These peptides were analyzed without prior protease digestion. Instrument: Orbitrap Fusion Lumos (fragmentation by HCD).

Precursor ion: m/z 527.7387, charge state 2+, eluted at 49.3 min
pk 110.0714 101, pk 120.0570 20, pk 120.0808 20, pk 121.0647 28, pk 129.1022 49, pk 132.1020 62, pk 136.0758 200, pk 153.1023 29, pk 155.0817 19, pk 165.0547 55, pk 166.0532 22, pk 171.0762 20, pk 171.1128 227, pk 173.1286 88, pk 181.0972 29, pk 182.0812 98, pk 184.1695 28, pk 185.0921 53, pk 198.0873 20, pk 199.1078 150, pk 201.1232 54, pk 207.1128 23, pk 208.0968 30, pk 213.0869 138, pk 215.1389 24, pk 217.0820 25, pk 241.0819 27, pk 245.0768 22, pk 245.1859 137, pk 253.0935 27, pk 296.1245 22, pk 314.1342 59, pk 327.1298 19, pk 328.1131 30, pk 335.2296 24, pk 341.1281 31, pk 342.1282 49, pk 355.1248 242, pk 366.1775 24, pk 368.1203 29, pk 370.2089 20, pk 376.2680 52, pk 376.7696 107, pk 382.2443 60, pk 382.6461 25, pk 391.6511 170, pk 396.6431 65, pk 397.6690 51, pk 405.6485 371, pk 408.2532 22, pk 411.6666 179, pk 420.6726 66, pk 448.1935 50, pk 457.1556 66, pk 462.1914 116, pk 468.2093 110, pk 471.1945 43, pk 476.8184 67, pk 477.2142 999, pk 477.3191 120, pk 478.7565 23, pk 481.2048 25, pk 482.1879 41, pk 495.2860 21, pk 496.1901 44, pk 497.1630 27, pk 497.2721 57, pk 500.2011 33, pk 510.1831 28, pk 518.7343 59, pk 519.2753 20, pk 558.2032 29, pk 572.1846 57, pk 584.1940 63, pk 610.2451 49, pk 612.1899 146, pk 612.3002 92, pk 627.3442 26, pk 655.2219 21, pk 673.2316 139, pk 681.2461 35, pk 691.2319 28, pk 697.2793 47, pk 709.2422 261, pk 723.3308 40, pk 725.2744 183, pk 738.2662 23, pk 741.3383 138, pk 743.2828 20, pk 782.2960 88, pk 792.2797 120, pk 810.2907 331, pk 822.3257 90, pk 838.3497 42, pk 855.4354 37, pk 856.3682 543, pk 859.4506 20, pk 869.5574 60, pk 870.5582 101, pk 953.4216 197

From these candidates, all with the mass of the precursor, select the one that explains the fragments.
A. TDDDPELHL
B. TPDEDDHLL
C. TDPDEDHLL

B, sequence TPDEDDHLL. How many b and y ions does each candidate match? 7 for A, 16 for B and 14 for C.

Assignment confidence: very strong, 99%
Fragment annotation:
- imm H, 110.0714
- y1, 132.1020
- a2, 171.1128
- b2-H2O, 181.0972
- internal-PD-CO, 185.0921
- b2, 199.1078
- internal-PD, 213.0869
- internal-DE-CO, 217.0820
- internal-DE, 245.0768
- y2, 245.1859
- internal-DH, 253.0935
- b3-H2O, 296.1245
- b3, 314.1342
- internal-PDE, 342.1282
- internal-DHL, 366.1775
- internal-DDH, 368.1203
- y3, 382.2443
- b7-H2O++, 396.6431
- b7++, 405.6485
- internal-PDED, 457.1556
- b8++, 462.1914
- y8-H2O++, 468.2093
- y8++, 477.2142
- internal-DDHL, 481.2048
- internal-EDDH, 497.1630
- y4, 497.2721
- precursor-H2O++, 518.7343
- b5, 558.2032
- internal-PDEDD, 572.1846
- y5, 612.3002
- b6-H2O, 655.2219
- b6, 673.2316
- internal-PDEDDH, 709.2422
- y6-H2O, 723.3308
- y6, 741.3383
- a7, 782.2960
- b7-H2O, 792.2797
- b7, 810.2907
- y7-H2O, 838.3497
- y7, 856.3682
- y8, 953.4216